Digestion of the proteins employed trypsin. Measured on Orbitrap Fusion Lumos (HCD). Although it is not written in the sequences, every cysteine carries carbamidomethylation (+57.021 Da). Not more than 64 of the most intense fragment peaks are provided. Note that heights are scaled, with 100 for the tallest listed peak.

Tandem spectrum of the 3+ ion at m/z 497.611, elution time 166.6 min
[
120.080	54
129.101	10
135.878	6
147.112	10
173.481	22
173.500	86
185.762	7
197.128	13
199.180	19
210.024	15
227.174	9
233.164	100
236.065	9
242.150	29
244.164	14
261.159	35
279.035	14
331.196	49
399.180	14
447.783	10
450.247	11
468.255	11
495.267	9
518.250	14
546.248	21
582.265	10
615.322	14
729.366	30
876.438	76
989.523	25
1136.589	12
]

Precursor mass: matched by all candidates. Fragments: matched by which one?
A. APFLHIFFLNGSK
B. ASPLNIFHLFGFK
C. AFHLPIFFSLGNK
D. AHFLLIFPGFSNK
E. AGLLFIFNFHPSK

Candidate E.

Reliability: 0.99
Peak labels:
mz,ion
233.164,int LF-28
876.438,y7
120.080,immonium F
331.196,y3
261.159,int LF
729.366,y6
242.150,b3
989.523,y8
546.248,int FNFH
199.180,int LL-28
615.322,y5
1136.589,y9
450.247,y4-18
468.255,y4
147.112,y1
129.101,y1-18
495.267,y8^2
227.174,int LL